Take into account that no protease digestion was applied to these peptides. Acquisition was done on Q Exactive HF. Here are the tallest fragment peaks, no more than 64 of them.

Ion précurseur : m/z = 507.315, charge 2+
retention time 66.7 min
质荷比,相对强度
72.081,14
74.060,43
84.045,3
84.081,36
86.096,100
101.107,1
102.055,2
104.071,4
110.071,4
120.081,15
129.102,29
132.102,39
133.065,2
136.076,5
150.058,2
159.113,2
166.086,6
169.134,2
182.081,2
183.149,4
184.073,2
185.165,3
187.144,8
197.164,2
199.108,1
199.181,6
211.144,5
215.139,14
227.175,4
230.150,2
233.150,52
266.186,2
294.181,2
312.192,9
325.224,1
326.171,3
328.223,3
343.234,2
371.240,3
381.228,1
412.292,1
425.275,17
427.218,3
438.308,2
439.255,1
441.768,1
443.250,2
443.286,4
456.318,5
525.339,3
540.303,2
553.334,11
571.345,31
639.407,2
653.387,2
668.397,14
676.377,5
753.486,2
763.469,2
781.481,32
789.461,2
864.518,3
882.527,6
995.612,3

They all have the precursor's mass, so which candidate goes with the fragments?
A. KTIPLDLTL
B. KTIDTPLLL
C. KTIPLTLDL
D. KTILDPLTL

Option D. Compare the matched b and y ions: 8 for A, 5 for B, 5 for C and 11 for D.

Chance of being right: 0.99
Fragment annotation: immonium T 74.060; immonium K-NH3 84.081; immonium L/I 86.096; a1+ 101.107; y1+ 132.102; internal PL-CO 183.149; internal IL-CO 199.181; internal PL 211.144; y2-H2O+ 215.139; internal IL 227.175; b2+ 230.150; y2+ 233.150; internal PLT-H2O 294.181; internal PLT 312.192; b3-H2O+ 325.224; internal LDP 326.171; y3-H2O+ 328.223; b3+ 343.234; y4-H2O+ 425.275; internal DPLT 427.218; b4-H2O+ 438.308; internal ILDP 439.255; b8++ 441.768; internal TILD 443.250; y4+ 443.286; b4+ 456.318; y5-H2O+ 540.303; b5-H2O+ 553.334; b5+ 571.345; y6-H2O+ 653.387; b6+ 668.397; a7+ 753.486; b7-H2O+ 763.469; b7+ 781.481; b8-H2O+ 864.518; b8+ 882.527